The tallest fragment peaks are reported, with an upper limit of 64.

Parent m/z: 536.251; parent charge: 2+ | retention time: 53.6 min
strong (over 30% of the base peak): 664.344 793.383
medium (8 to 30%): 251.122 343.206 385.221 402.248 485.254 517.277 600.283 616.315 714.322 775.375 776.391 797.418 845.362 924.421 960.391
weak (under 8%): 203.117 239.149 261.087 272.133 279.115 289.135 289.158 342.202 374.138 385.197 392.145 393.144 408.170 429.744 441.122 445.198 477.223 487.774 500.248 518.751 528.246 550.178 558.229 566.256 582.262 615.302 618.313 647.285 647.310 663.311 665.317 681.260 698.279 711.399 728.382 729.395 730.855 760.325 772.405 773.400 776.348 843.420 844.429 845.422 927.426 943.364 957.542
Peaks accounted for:
| m/z | ion |
|---|---|
| 289.158 | y2 +NR |
| 402.248 | y3 +I |
| 517.277 | y4 +D |
| 664.344 | y5 +F |
| 793.383 | y6 +E |
| 924.421 | y7 +M |
| 279.115 | b2 +FM |
| 272.133 | y2-NH3 |
| 385.221 | y3-NH3 |
| 500.248 | y4-NH3 |
| 647.310 | y5-NH3 |
| 775.375 | y6-H2O |
| 776.348 | y6-NH3 |
| 251.122 | a2 |
| 392.145 | internal EFD |
Putative peptide: FMEFDINR
Certainty: confident, 99%
Modified residues: none; Molecular formula: C48H70N12O14S; Theoretical neutral mass: 1070.4855 Da; Bond coverage: 6 of 7; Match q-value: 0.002; Observed mass: 1070.487 Da; Termini: one end was not made by the enzyme

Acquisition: Organism of origin: Adineta vaga. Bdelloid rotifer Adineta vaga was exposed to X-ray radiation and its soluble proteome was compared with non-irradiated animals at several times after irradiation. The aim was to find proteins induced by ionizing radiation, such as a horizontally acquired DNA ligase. Recorded for this sample: material: whole animal soluble protein extract. Proteins were digested with trypsin. Instrument | timsTOF Pro.